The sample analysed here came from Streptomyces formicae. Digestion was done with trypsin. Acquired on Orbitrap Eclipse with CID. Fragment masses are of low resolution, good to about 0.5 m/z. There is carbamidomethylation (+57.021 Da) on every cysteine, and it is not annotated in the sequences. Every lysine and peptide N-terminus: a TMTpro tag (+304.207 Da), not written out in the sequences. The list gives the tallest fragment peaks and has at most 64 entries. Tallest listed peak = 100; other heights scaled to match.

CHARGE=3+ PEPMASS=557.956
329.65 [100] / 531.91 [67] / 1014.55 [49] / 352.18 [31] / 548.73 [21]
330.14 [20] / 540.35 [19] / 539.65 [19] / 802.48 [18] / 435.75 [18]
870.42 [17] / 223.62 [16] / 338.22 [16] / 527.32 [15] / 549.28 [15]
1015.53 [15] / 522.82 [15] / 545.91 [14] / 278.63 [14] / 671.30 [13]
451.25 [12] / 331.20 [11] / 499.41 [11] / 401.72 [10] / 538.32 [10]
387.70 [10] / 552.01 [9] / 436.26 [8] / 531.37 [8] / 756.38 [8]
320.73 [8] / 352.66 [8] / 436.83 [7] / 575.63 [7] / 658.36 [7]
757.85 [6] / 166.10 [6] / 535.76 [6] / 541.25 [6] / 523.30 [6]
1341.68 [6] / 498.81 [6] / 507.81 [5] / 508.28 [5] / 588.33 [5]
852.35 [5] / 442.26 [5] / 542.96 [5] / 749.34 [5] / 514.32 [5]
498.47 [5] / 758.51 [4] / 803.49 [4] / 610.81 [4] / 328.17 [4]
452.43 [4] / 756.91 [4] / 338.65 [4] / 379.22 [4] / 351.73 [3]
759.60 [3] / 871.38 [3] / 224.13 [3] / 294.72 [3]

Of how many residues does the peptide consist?
Residues: 11.

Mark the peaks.
  166.10 y2^2 +RR
  223.62 y3^2 +D
  658.36 y5 +PD
  329.65 y5^2
  870.42 y7 +PD
  435.75 y7^2
  442.26 b1 +H
  278.63 b2^2 +N
  352.18 b3^2 +F
  802.48 b4 +V
  401.72 b4^2
  1014.55 b6 +PD
  507.81 b6^2
  1341.68 b9 +PDD
  671.30 b9^2
  749.34 b10^2 +R
  320.73 y5-18^2
  756.38 y6-17
  538.32 b2-18
  498.81 b6-18^2
  552.01 precursor-18^3
  803.49 b4 iso1
  871.38 y7 iso1
  1015.53 b6 iso1

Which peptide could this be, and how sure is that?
{"HNFVPDPDDRR": "99%"}

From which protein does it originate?
Putative transferase (KY5_0157c, A0A291Q0Z8), residues 201 to 211.